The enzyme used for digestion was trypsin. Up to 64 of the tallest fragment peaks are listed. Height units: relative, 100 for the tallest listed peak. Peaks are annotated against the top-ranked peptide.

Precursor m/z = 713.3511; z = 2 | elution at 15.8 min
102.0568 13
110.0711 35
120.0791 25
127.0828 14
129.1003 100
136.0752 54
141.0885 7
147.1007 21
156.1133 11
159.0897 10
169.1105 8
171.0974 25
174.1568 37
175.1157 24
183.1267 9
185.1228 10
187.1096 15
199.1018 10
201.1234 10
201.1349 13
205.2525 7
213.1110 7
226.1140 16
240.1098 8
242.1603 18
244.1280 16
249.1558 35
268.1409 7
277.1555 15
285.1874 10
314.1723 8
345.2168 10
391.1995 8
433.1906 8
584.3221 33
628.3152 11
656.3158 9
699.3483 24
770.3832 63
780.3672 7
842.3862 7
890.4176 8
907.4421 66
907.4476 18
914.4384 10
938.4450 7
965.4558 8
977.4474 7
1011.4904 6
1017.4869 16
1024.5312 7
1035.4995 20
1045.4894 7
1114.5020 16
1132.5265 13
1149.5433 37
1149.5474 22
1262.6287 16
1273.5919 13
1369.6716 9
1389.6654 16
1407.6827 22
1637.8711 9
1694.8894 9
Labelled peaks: 175.12 y1 +R, 584.32 y4 +YFV, 699.35 y5 +D, 770.38 y6 +A, 907.44 y7 +H, 1035.50 y8 +Q, 1149.54 y9 +N, 1262.63 y10 +L, 277.16 b2 +YL, 391.20 b3 +N, 656.32 b5 +QH, 842.39 b7 +AD, 890.42 y7-17, 1017.49 y8-18, 1132.53 y9-17, 249.16 a2, 110.07 immonium H, 120.08 immonium F, 136.08 immonium Y
Top candidate: YLNQHADYFVR (99%)
Calculated mass: 1424.6837 Da; Precursor mass error: +2.8 ppm; Matched intensity: 44%; Cleavages seen: 8 of 10; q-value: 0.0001; Neutral mass: 1424.688 Da